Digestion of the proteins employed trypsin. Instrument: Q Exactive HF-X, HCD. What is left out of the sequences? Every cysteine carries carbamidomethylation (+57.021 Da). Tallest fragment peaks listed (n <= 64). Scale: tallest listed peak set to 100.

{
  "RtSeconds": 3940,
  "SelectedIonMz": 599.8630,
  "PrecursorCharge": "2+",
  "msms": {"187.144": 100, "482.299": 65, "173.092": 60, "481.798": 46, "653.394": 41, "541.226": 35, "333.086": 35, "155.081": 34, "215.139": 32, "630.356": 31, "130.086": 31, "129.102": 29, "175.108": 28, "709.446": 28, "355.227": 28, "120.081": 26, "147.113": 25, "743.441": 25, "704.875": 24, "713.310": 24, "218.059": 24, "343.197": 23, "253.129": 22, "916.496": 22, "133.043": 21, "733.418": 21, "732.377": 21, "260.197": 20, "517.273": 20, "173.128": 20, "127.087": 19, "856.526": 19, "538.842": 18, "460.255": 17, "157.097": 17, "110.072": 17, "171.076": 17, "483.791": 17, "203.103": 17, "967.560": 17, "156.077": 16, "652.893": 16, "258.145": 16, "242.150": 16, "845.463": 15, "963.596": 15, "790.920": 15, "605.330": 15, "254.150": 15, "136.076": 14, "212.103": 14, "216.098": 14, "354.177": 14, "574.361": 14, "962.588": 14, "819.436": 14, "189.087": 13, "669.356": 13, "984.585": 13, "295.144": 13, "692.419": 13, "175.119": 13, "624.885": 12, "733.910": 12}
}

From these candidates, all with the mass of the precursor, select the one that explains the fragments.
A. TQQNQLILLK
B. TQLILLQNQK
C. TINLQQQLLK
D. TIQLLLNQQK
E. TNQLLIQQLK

Answer: D
Matching the b and y ions to the spectrum gives 2 for A, 6 for B, 4 for C, 8 for D and 3 for E.

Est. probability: 0.99
Peaks accounted for: [(187.144, "a2"), (215.139, "b2"), (630.356, "y5"), (130.086, "y1-NH3"), (129.102, "y1-H2O"), (147.113, "y1"), (743.441, "y6"), (343.197, "b3"), (517.273, "y4"), (856.526, "y7"), (967.560, "y8-NH3"), (258.145, "y2-NH3"), (984.585, "y8")]